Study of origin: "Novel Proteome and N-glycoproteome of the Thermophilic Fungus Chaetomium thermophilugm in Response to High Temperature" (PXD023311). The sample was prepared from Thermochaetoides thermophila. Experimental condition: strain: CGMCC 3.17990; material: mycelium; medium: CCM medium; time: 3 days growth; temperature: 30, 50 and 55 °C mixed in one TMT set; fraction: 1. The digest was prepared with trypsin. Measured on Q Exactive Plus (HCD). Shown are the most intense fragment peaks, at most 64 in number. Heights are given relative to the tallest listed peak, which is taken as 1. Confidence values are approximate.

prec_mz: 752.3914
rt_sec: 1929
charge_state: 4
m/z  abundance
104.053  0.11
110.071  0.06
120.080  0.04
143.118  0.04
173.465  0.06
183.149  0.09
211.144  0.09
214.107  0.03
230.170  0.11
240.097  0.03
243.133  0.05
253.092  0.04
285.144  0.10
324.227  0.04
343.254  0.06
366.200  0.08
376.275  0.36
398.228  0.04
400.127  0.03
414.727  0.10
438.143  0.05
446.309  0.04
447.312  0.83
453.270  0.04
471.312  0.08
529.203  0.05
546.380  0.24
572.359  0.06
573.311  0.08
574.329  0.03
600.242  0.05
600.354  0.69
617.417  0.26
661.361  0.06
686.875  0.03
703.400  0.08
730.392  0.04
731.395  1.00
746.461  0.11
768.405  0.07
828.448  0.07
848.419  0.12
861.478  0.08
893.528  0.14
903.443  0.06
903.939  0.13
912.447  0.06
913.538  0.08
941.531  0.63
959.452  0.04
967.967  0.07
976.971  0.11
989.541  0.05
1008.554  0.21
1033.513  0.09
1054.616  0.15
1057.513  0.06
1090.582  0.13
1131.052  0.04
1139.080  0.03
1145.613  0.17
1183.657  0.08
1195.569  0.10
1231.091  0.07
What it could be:
1) [TMT6plex]-IQEMPLLEQC[Carbamidomethyl]YNLHDFEAVAK[TMT6plex] - 99%
PTMs: a TMT 6/10/11-plex tag on the N-terminus, carbamidomethylation on C10 and a TMT 6/10/11-plex tag on K21
Elemental formula: C129[13C]8H214N30[15N]2O39S2
Error: -1.0 ppm
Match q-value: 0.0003
Protein's organism: Chaetomium thermophilum
Observed mass: 3005.536 Da
Order not fixed by the main ion series: N12-L13
Fragment annotation:
376.275 y1
447.312 y2
546.380 y3
617.417 y4
746.461 y5
893.528 y6
1008.554 y7
1145.613 y8
573.311 y8(2+)
686.875 y10(2+)
768.405 y11(2+)
848.419 y12(2+)
912.447 y13(2+)
976.971 y14(2+)
1033.513 y15(2+)
343.254 b1
471.312 b2
600.354 b3
731.395 b4
828.448 b5
941.531 b6
1054.616 b7
1183.657 b8
1057.513 b15(2+)
1131.052 b16(2+)
1195.569 b17(2+)
1231.091 b18(2+)
903.443 y13-18(2+)
903.939 y13-17(2+)
967.967 y14-18(2+)
572.359 a3
703.400 a4
913.538 a6
183.149 internal-PL-28
211.144 internal-PL
243.133 internal-LE
253.092 internal-HD
324.227 internal-PLL
438.143 internal-C[Carbamidomethyl]YN
453.270 internal-PLLE
529.203 internal-HDFE
104.053 imm M
110.071 imm H
120.080 imm F
230.170 tag ion